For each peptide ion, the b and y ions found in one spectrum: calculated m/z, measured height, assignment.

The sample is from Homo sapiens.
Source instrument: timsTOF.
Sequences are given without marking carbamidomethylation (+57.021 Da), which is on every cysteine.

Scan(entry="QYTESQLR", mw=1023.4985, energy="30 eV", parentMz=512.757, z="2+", m_z=[416.26,503.29,632.34,733.38,737.31,896.45], relInt=[570,200,510,670,750,1000], assignment=["y3","y4","y5","y6","b6","y7"])

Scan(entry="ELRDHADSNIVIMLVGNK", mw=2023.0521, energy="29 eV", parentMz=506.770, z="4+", m_z=[318.18,417.25,419.20,462.71,519.73,530.33,576.28,625.81,651.32,661.37,722.36,774.45,837.38,873.52,924.42,1038.46,1250.61], relInt=[273,364,339,430,1000,318,851,397,409,521,372,355,314,380,244,421,190], assignment=["y3","y4","b7^2+","b8^2+","b9^2+","y5","b10^2+","b11^2+","b5","y6","b6","y7","b7","y8","b8","b9","b11"])

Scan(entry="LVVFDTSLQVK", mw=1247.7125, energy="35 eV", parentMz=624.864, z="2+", m_z=[213.16,487.32,574.32,574.36,675.40,790.43,937.50,1036.57,1135.64], relInt=[920,533,867,600,1000,653,1000,787,827], assignment=["b2","y4","b5","y5","y6","y7","y8","y9","y10"])